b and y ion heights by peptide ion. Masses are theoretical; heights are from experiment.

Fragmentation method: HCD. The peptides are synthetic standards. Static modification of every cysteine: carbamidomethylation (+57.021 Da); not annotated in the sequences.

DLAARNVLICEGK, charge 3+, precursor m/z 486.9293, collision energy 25
mz[147.113]=10 y1
mz[204.134]=30 y2
mz[229.118]=130 b2
mz[300.155]=20 b3
mz[303.649]=20 y5(2+)
mz[333.177]=20 y3
mz[370.706]=30 b7(2+)
mz[493.208]=90 y4
mz[544.798]=10 y9(2+)
mz[580.316]=180 y10(2+)
mz[606.292]=180 y5
mz[615.835]=999 y11(2+)
mz[641.337]=60 b6
mz[719.376]=80 y6
mz[740.405]=90 b7
mz[853.489]=30 b8

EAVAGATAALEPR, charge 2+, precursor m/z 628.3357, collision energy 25
mz[175.119]=10 y1
mz[201.087]=460 b2
mz[272.172]=310 y2
mz[300.155]=430 b3
mz[371.193]=170 b4
mz[401.214]=220 y3
mz[428.214]=60 b5
mz[478.762]=60 y10(2+)
mz[499.251]=120 b6
mz[514.298]=180 y4
mz[528.296]=150 y11(2+)
mz[585.336]=360 y5
mz[600.299]=60 b7
mz[656.373]=380 y6
mz[671.336]=50 b8
mz[742.373]=50 b9
mz[757.420]=649 y7
mz[828.457]=250 y8
mz[855.457]=40 b10
mz[885.479]=999 y9
mz[956.516]=889 y10
mz[984.500]=30 b11
mz[1055.584]=100 y11

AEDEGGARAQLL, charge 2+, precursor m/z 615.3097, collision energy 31
mz[132.102]=100 y1
mz[201.087]=559 b2
mz[245.186]=200 y2
mz[316.114]=380 b3
mz[373.245]=10 y3
mz[429.191]=10 b9(2+)
mz[445.157]=70 b4
mz[493.220]=50 b10(2+)
mz[549.762]=20 b11(2+)
mz[600.383]=120 y5
mz[671.420]=90 y6
mz[728.441]=260 y7
mz[785.463]=999 y8
mz[786.338]=90 b8
mz[857.375]=90 b9
mz[914.505]=380 y9
mz[985.433]=480 b10
mz[1029.532]=809 y10
mz[1098.517]=90 b11
mz[1158.575]=20 y11

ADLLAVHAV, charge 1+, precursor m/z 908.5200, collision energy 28
mz[300.155]=70 b3
mz[326.182]=999 y3
mz[413.239]=130 b4
mz[425.251]=180 y4
mz[484.277]=400 b5
mz[496.288]=150 y5
mz[583.345]=230 b6
mz[609.372]=30 y6
mz[720.404]=509 b7
mz[722.456]=110 y7
mz[791.441]=460 b8

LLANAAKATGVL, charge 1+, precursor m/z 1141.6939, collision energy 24
mz[412.255]=10 b4
mz[483.293]=80 b5
mz[554.330]=160 b6
mz[588.372]=180 y6
mz[659.409]=100 y7
mz[682.425]=220 b7
mz[730.446]=40 y8
mz[753.462]=490 b8
mz[844.489]=50 y9
mz[854.509]=390 b9
mz[911.531]=160 b10
mz[915.526]=50 y10
mz[1010.599]=999 b11
mz[1028.610]=30 y11

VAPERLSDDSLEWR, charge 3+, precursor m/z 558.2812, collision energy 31
mz[171.113]=110 b2
mz[175.119]=20 y1
mz[361.198]=120 y2
mz[490.241]=120 y3
mz[603.325]=50 y4
mz[638.818]=30 y10(2+)
mz[690.357]=70 y5
mz[703.339]=70 y11(2+)
mz[751.865]=999 y12(2+)
mz[787.384]=150 y13(2+)
mz[805.384]=50 y6
mz[920.411]=10 y7

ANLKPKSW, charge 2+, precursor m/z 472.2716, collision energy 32
mz[186.087]=719 b2
mz[205.097]=380 y1
mz[292.129]=270 y2
mz[299.171]=140 b3
mz[370.227]=20 b7(2+)
mz[379.732]=70 y6(2+)
mz[420.224]=140 y3
mz[427.266]=30 b4
mz[436.753]=170 y7(2+)
mz[517.277]=999 y4
mz[524.319]=30 b5
mz[645.372]=420 y5
mz[652.414]=40 b6
mz[739.446]=70 b7
mz[758.456]=290 y6
mz[872.499]=50 y7

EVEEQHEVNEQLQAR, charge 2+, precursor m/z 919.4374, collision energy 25
mz[175.119]=180 y1
mz[374.215]=180 y3
mz[487.299]=210 y4
mz[612.310]=470 y10(2+)
mz[615.262]=170 b5
mz[615.357]=170 y5
mz[676.339]=500 y11(2+)
mz[740.861]=480 y12(2+)
mz[752.321]=639 b6
mz[805.382]=979 y13(2+)
mz[854.916]=390 y14(2+)
mz[858.443]=869 y7
mz[881.364]=400 b7
mz[957.511]=939 y8
mz[980.432]=639 b8
mz[1086.554]=999 y9
mz[1223.613]=939 y10

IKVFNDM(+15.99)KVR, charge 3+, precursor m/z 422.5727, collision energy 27
mz[175.119]=70 y1
mz[242.186]=100 b2
mz[274.187]=50 y2
mz[275.163]=190 y4(2+)
mz[332.676]=10 y5(2+)
mz[341.255]=40 b3
mz[389.697]=100 y6(2+)
mz[402.282]=60 y3
mz[463.232]=350 y7(2+)
mz[512.766]=999 y8(2+)
mz[549.318]=50 y4
mz[576.813]=659 y9(2+)
mz[664.345]=50 y5
mz[717.393]=60 b6
mz[778.388]=200 y6
mz[925.456]=110 y7
mz[1024.524]=20 y8